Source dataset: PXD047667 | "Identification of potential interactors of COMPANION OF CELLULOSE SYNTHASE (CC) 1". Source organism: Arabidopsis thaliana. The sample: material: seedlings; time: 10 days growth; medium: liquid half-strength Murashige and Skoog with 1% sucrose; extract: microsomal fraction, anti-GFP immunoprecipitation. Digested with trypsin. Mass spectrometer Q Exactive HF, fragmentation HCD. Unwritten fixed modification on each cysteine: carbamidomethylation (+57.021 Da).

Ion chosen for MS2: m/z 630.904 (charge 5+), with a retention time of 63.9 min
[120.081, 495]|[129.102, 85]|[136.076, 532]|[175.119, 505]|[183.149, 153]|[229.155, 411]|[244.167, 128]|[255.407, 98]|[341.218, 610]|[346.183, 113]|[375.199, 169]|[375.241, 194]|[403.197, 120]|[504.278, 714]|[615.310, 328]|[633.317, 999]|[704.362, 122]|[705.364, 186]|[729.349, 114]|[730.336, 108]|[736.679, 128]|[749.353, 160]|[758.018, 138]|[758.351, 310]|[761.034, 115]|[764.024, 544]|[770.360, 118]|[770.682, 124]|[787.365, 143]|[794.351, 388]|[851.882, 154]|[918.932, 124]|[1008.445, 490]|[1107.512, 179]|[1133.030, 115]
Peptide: RLDMDYVDVLYCHRPDASTPIEETVR, probable
Modified residues: only the fixed ones
Monoisotopic mass: 3149.4910 Da
Bond coverage: 7 of 25
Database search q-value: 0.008
Neutral mass: 3149.484 Da
Fragment assignments: 136.076 (imm. Y) | 175.119 (y(1)) | 504.278 (y(4)) | 615.310 (y(5)-18) | 633.317 (y(5)) | 794.351 (b(6)) | 918.932 (b(14)^2) | 1008.445 (b(8)) | 1107.512 (b(9))